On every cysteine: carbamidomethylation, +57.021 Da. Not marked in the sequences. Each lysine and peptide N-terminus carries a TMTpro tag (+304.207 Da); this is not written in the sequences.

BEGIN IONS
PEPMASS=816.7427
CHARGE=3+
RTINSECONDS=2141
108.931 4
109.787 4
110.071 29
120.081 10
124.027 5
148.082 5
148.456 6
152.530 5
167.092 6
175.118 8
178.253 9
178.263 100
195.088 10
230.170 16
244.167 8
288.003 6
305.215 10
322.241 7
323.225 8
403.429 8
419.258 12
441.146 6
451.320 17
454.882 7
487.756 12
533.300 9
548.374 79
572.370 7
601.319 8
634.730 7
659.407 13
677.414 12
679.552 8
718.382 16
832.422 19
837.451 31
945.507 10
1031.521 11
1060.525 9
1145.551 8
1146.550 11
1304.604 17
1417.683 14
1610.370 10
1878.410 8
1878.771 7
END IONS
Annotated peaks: y1 +K = 451.32 | y2 +P = 548.37 | y3 +E = 677.41 | y4 +C = 837.45 | y5++ +H = 487.76 | y6 +G = 1031.52 | b1 +N = 419.26 | b2 +N = 533.30 | b4 +GQ = 718.38 | b5 +N = 832.42 | b6 +L = 945.51 | b7 +D = 1060.53 | b9 +ED = 1304.60 | b10 +L = 1417.68 | y3-H2O = 659.41 | GH-CO internal = 167.09 | GH internal = 195.09 | imm(H) = 110.07 | intact tag = 305.22
Putative IDs: {"NNGQNLDEDLGHCEPK": "near certain"}
Formula: C89[13C]14H164N26[15N]4O36S; Calculated mass: 2447.1996 Da; Share of listed intensity explained: 53%; Backbone bonds with an ion: 13 of 15; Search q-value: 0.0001; Taxon: Mus musculus; Precursor neutral mass: 2447.206 Da; Residues whose order the peaks leave open: G3-Q4, E8-D9

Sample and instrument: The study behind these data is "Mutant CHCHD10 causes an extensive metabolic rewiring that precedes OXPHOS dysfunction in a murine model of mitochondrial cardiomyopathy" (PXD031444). Organism(s): Mus musculus. Conditions of this sample: material: heart. Digestion was done with trypsin. Spectra from Orbitrap Fusion Lumos, fragmentation method HCD.